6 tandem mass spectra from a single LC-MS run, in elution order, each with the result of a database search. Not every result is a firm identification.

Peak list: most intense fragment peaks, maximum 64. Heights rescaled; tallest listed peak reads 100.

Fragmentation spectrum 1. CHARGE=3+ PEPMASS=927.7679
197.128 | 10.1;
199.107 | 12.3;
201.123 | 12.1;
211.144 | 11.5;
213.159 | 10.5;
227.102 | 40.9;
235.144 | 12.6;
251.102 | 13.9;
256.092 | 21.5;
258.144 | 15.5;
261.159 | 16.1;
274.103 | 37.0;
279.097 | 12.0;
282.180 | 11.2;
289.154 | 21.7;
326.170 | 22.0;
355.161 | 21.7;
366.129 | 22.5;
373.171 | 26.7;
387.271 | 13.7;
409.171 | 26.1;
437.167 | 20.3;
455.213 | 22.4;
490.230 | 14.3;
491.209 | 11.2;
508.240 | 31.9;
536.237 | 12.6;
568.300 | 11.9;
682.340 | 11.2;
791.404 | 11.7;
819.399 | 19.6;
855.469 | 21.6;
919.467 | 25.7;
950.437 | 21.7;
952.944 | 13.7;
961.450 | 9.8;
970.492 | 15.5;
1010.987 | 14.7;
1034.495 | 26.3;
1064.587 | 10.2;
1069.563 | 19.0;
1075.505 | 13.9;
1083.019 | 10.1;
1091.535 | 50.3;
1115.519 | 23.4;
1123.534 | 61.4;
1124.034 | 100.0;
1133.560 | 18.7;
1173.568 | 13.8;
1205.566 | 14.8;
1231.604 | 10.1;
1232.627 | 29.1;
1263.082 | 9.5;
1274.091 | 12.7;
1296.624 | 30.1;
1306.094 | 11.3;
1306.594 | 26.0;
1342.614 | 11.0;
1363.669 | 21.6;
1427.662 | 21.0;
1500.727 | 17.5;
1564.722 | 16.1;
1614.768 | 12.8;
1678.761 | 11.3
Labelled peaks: 387.271 = y3 +LVR | 919.467 = y8 | 1034.495 = y9 +D | 1133.560 = y10 +V | 1296.624 = y11 +Y | 1427.662 = y12 +M | 1564.722 = y13 +H | 1678.761 = y14 +N | 1123.534 = y19++ | 1306.094 = y22++ +SDY | 258.144 = b3 +VAS | 373.171 = b4 +D | 536.237 = b5 +Y | 855.469 = y8-CH4SO | 970.492 = y9-CH4SO | 1069.563 = y10-CH4SO | 1232.627 = y11-CH4SO | 1363.669 = y12-CH4SO | 1500.727 = y13-CH4SO | 1614.768 = y14-CH4SO | 1091.535 = y19-CH4SO++ | 1274.091 = y22-CH4SO++ | 355.161 = b4-H2O | 508.240 = a5 | 256.092 = int ASD-H2O | 274.103 = int ASD | 326.170 = int PEV | 366.129 = int SDY | 437.167 = int ASDY | 455.213 = int PEVE | 568.300 = int PEVEL | 682.340 = int PEVELN | 1124.034 = y19++ 13C | 1306.594 = y22++ 13C
First choice: VASDYPEVELNHMYVDNAAM[Oxidation]Q[Deamidated]LVR
Estimated confidence: tentative, 60%
Not ruled out: VASDYPEVELNHMYVDN[Deamidated]AAM[Oxidation]QLVR [doubtful, 35%]
Too few site-determining ions to place the modification firmly.
From protein: 3-isopropylmalate dehydrogenase (leuB, A3DHI2)
Protein positions: 210-233

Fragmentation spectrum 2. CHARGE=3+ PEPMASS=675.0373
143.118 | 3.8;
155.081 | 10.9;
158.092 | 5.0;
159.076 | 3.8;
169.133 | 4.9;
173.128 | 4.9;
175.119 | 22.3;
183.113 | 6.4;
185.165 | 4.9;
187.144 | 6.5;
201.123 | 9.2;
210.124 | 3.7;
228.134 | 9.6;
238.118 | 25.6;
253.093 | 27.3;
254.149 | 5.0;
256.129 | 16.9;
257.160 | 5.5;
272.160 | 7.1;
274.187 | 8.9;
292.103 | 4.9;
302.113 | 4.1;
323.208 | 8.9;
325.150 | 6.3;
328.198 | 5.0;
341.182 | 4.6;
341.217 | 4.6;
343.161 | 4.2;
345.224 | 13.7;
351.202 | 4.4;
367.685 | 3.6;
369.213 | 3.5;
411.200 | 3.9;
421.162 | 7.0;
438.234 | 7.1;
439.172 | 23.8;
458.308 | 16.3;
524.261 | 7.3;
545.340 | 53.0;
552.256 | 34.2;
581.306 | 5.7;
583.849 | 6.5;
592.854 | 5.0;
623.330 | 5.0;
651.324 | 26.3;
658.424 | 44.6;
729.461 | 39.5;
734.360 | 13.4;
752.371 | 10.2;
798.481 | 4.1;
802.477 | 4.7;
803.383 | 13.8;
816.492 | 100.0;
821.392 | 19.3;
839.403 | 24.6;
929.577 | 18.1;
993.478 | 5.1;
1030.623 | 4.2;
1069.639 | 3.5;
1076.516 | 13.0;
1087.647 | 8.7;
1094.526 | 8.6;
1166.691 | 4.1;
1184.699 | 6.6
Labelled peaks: none
First choice: no reliable match

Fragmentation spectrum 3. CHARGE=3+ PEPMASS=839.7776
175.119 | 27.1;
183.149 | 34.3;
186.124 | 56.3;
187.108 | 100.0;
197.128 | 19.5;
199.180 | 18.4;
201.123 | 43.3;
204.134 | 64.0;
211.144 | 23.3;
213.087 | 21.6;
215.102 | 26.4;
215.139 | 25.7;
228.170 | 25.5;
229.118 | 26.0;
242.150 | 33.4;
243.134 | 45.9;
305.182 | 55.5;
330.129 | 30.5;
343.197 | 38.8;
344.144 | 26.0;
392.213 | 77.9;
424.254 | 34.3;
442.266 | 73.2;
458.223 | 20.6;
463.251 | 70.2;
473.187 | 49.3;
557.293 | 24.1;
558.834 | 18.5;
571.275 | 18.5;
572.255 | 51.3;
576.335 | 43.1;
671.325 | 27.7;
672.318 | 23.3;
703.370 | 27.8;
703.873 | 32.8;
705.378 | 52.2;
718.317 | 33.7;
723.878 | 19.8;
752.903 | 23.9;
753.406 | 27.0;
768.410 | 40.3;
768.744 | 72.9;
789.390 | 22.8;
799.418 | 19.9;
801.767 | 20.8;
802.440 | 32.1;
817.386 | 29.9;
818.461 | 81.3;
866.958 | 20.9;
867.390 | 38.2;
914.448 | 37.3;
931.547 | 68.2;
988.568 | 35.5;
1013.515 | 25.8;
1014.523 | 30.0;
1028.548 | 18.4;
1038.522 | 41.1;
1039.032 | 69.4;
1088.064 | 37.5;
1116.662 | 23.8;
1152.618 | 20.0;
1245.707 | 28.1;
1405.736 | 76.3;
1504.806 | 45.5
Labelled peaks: 204.134 = y2 +GK | 305.182 = y3 +T | 392.213 = y4 +S | 463.251 = y5 +A | 576.335 = y6 +I | 705.378 = y7 +E | 818.461 = y8 +L | 931.547 = y9 +L | 1116.662 = y10 +K[Carbamidomethyl] | 558.834 = y10++ | 1245.707 = y11 +E | 1405.736 = y12 +C[Carbamidomethyl] | 703.370 = y12++ | 1504.806 = y13 +V | 752.903 = y13++ | 802.440 = y14++ +V | 866.958 = y15++ +E | 1038.522 = y18++ +DDI | 1088.064 = y19++ +V | 768.410 = y20+++ +K | 215.102 = b2 +DV | 343.197 = b3 +K | 442.266 = b4 +V | 557.293 = b5 +D | 672.318 = b6 +D | 914.448 = b8 +IE | 1013.515 = b9 +V | 186.124 = y2-H2O | 424.254 = b4-H2O | 187.108 = a2 | 201.123 = int DI-CO | 215.139 = int IE-CO | 228.170 = int VK | 229.118 = int DI | 243.134 = int IE | 330.129 = int VDD | 344.144 = int DDI | 458.223 = int KVDD | 473.187 = int DDIE | 703.873 = y12++ 13C | 753.406 = y13++ 13C | 768.744 = y20+++ 13C | 1014.523 = b9 13C | 1039.032 = y18++ 13C
First choice: DVKVDDIEVVC[Carbamidomethyl]EK[Carbamidomethyl]LLEIASTGK
Estimated confidence: leaning, 75%
Not ruled out: anything else [doubtful, 25%]

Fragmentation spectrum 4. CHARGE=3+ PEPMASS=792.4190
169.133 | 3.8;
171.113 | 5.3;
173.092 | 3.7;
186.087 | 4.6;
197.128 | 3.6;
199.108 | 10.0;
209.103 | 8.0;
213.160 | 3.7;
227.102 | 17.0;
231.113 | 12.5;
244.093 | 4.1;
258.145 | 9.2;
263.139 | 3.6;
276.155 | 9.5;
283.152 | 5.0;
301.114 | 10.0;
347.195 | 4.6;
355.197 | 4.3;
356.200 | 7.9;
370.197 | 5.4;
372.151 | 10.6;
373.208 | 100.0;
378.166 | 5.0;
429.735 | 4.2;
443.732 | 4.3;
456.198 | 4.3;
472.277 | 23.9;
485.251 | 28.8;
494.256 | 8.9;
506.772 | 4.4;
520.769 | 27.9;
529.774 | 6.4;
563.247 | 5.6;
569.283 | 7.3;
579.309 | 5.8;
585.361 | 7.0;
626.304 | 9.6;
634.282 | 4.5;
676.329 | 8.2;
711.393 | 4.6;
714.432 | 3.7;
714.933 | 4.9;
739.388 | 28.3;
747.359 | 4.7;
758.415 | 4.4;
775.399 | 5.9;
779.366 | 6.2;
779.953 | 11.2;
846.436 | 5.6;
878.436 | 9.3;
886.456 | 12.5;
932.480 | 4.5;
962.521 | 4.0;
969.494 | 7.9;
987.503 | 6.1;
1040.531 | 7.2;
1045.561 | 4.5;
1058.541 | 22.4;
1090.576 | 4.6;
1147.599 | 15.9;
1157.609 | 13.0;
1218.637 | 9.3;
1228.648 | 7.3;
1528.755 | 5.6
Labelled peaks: 276.155 = y2 +EK | 373.208 = y3 +P | 472.277 = y4 +V | 585.361 = y5 +L | 962.521 = y8 +DYV | 1090.576 = y10 +GA | 1147.599 = y11 +G | 1218.637 = y12 +A | 209.103 = b2 +HA | 456.198 = b4 +GW[Trp->Kynurenin] | 569.283 = b5 +L | 626.304 = b6 +G | 739.388 = b7 +L | 370.197 = b7++ | 886.456 = b8 +F | 443.732 = b8++ | 987.503 = b9 +T | 494.256 = b9++ | 1058.541 = b10 +A | 529.774 = b10++ | 1157.609 = b11 +V | 579.309 = b11++ | 1228.648 = b12 +A | 1528.755 = b16 | 258.145 = y2-H2O | 355.197 = y3-H2O | 969.494 = b9-H2O | 485.251 = b9-H2O++ | 1040.531 = b10-H2O | 520.769 = b10-H2O++ | 711.393 = a7 | 169.133 = int VP-CO | 171.113 = int LG | 173.092 = int TA | 186.087 = int AGG | 197.128 = int VP | 199.108 = int PE-CO | 213.160 = int VL | 227.102 = int PE | 244.093 = int GAD | 263.139 = int YV | 301.114 = int GGAD | 378.166 = int DYV
First choice: HAGW[Trp->Kynurenin]LGLFTAVAGGADYVLVPEK
Estimated confidence: fairly confident, 85%
Not ruled out: anything else [doubtful, 15%]
Theoretical neutral mass: 2374.2321 Da
Backbone bonds with an ion: 17 of 22
From protein: 6-phosphofructokinase 1 (Phosphofructokinase 1)(Phosphohexokinase 1) (ATP-PFK) (COPRO5265_0860, B5Y8V1)
Protein positions: 176-198

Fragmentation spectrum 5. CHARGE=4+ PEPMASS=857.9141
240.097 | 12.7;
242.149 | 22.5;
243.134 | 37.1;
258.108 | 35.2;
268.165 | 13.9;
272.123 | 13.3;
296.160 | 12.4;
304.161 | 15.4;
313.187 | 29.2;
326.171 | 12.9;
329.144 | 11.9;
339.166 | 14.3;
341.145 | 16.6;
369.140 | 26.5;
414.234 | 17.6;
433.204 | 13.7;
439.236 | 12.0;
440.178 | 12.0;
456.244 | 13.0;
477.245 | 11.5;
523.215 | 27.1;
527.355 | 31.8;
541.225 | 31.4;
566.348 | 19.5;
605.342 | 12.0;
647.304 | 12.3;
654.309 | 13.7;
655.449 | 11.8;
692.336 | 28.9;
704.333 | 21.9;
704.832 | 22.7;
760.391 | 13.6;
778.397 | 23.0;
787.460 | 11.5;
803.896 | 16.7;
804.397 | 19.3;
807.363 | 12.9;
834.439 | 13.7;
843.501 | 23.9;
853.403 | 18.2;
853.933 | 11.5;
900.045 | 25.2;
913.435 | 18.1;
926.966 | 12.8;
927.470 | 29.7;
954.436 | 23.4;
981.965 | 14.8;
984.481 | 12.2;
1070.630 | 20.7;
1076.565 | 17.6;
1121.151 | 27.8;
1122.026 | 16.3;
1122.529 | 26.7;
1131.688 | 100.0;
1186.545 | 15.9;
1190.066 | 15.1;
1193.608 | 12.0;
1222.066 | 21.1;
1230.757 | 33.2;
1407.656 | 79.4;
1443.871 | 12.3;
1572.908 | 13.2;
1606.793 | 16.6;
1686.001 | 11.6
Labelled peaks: 304.161 = y2 +ER | 433.204 = y3 +E | 692.336 = y5 +MK | 807.363 = y6 +D | 954.436 = y7 +F | 1407.656 = y11 | 704.333 = y11++ | 1606.793 = y13 +AK | 803.896 = y13++ | 926.966 = y15++ +FV | 1122.026 = y19++ | 1186.545 = y20++ +E | 1222.066 = y21++ +A | 258.108 = b3 +EGA | 1190.066 = y21-CH4SO++ | 240.097 = b3-H2O | 369.140 = b4-H2O | 440.178 = b5-H2O | 541.225 = b6-H2O | 654.309 = b7-H2O | 853.403 = b9-H2O | 272.123 = int AEA | 313.187 = int IQA | 329.144 = int GAEA | 341.145 = int PEN | 414.234 = int ATIQ | 704.832 = y11++ 13C | 804.397 = y13++ 13C | 927.470 = y15++ 13C | 1122.529 = y19++ 13C
First choice: EGAEATIQALAEGAM[Oxidation]DFVAKPENIFDMKEER as its M+2 isotope
Estimated confidence: fairly confident, 90%
Theoretical neutral mass: 3425.6119 Da
Backbone bonds with an ion: 12 of 30
From protein: Protein-glutamate methylesterase/protein-glutamine glutaminase (cheB, A3DCP8)
Protein positions: 93-123

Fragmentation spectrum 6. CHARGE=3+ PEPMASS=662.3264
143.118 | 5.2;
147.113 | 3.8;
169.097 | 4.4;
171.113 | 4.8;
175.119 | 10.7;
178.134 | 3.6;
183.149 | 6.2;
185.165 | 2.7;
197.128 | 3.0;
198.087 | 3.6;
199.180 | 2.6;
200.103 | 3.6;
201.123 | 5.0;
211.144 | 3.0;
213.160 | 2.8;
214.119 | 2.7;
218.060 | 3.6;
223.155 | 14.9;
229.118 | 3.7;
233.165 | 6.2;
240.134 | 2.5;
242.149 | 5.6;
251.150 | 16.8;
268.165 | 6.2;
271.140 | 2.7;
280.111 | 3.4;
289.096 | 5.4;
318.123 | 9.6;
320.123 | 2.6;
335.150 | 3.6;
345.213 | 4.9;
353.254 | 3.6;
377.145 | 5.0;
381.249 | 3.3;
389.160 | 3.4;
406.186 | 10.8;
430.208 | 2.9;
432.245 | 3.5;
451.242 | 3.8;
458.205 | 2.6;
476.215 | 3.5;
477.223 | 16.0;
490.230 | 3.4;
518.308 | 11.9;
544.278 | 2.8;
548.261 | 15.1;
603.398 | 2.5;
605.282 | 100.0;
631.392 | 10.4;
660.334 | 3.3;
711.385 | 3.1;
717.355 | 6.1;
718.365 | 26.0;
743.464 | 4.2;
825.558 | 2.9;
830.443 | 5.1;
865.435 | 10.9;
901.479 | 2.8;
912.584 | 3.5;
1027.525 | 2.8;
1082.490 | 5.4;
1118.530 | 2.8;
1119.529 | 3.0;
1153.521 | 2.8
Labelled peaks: 175.119 = y1 +R | 335.150 = y2 +C[Carbamidomethyl] | 406.186 = y3 +A | 477.223 = y4 +A | 548.261 = y5 +A | 605.282 = y6 +G | 718.365 = y7 +I | 865.435 = y8 +F | 1082.490 = y10 +GC[Carbamidomethyl] | 1153.521 = y11 +A | 214.119 = b3 +VGG | 476.215 = b5 +FD | 660.334 = b7 +IA | 717.355 = b8 +G | 830.443 = b9 +L | 901.479 = b10 +A | 1118.530 = b12 +GC[Carbamidomethyl] | 318.123 = y2-NH3 | 389.160 = y3-NH3 | 458.205 = b5-H2O | 143.118 = int GL-CO | 171.113 = int GL | 200.103 = int GAA | 201.123 = int DI-CO | 218.060 = int GC[Carbamidomethyl] | 229.118 = int DI | 242.149 = int IAG | 271.140 = int GAAA | 289.096 = int AGC[Carbamidomethyl] | 320.123 = int GFD | 377.145 = int GGFD | 1119.529 = b12 13C
First choice: VGGFDIAGLAGC[Carbamidomethyl]FIGAAAC[Carbamidomethyl]R as its M+2 isotope
Estimated confidence: confident, 99%
Theoretical neutral mass: 1981.9502 Da
Backbone bonds with an ion: 14 of 19
From protein: Nicotinate-nucleotide--dimethylbenzimidazole phosphoribosyltransferase (cobT, A3DF00)
Protein positions: 236-255

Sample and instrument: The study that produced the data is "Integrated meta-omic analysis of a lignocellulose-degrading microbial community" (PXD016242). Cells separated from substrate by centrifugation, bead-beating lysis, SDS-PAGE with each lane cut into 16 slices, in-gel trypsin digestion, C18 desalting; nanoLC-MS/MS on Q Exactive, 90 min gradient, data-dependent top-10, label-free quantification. The sample: organism: SEM1b microbial consortium (Ruminiclostridium thermocellum, Coprothermobacter proteolyticus, Methanothermobacter thermautotrophicus and others); material: cells from culture; medium: spruce cellulose medium; time: 13 h. Protease: trypsin. Note that the data were acquired on Q Exactive with HCD fragmentation.